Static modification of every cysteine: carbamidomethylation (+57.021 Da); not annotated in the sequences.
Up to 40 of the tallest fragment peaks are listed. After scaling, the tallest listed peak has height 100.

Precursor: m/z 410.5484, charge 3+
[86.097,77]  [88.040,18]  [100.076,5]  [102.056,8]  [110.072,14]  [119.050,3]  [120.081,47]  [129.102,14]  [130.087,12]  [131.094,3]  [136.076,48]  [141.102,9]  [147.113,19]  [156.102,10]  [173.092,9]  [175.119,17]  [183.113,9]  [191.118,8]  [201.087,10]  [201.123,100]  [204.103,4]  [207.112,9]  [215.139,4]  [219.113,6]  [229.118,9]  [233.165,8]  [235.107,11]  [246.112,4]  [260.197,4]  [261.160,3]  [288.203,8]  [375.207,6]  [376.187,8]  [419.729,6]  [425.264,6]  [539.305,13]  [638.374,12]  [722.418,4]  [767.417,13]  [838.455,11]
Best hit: DIFSEVNHIR (confidence 99%)
Theoretical neutral mass: 1228.6200 Da | Intensity explained: 66% | Bond coverage: 8 of 9
Interpreted peaks:
y1 +R	175.119
y2 +I	288.203
y3 +H	425.264
y4 +N	539.305
y5 +V	638.374
y6 +E	767.417
b2 +DI	229.118
b3 +F	376.187
y6-H2O^2+	375.207
a1	88.040
a2	201.123
internal FS-CO	207.112
internal IF-CO	233.165
internal FS	235.107
internal IF	261.160
imm(L/I)	86.097
imm(E)	102.056
imm(H)	110.072
imm(F)	120.081

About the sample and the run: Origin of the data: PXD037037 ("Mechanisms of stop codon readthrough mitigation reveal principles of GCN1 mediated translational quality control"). The study covers Caenorhabditis elegans and Homo sapiens. The proteins underwent trypsin digestion. These are HCD spectra acquired on Q Exactive HF.